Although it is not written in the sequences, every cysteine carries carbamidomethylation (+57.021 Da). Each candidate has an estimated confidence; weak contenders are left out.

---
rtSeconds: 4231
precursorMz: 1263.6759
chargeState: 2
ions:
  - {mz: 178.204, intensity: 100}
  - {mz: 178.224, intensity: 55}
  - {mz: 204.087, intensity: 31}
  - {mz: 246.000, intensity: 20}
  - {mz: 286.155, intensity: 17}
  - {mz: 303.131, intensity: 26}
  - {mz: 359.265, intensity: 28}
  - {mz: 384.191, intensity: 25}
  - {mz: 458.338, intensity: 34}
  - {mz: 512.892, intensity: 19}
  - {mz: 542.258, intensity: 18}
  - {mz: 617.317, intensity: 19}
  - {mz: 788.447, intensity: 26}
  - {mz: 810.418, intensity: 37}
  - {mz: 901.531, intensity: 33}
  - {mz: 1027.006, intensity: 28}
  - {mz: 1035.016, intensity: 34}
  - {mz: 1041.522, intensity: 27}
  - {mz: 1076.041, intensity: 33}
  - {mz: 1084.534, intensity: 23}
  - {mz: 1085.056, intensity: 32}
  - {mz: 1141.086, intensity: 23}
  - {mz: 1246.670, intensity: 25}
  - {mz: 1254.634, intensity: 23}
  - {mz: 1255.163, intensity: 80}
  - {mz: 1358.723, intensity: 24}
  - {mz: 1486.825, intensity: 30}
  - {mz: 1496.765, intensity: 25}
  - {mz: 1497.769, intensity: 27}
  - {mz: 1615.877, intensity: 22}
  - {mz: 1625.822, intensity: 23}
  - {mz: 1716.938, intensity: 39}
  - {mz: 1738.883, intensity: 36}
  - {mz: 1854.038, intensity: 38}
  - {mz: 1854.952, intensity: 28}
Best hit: SNTVASLHTEKNTLELSNEVIVK (90%)
Monoisotopic mass: 2525.3337 Da
Precursor error: +1.4 ppm
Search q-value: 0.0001
Interpreted peaks: b(3) at 303.131; y(3) at 359.265; b(4)-H2O at 384.191; y(4) at 458.338; b(6)-H2O at 542.258; y(7) at 788.447; b(8) at 810.418; y(8) at 901.531; b(19)²⁺ at 1035.016; b(20)-NH3²⁺ at 1076.041; b(20)²⁺ at 1084.534; b(21)²⁺ at 1141.086; prec-NH3²⁺ at 1255.163; y(13) at 1486.825; b(14) at 1496.765; b(14)+i at 1497.769; y(14) at 1615.877; b(15) at 1625.822; y(15) at 1716.938; b(16) at 1738.883

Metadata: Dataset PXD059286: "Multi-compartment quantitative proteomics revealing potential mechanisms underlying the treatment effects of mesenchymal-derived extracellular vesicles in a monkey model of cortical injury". Species of origin: Macaca mulatta. Conditions of this sample: material: depleted plasma; health: cortical injury of primary motor cortex; time: 14 days after injury (before second infusion). The proteins were cleaved with trypsin. These are HCD spectra acquired on Orbitrap Fusion Lumos.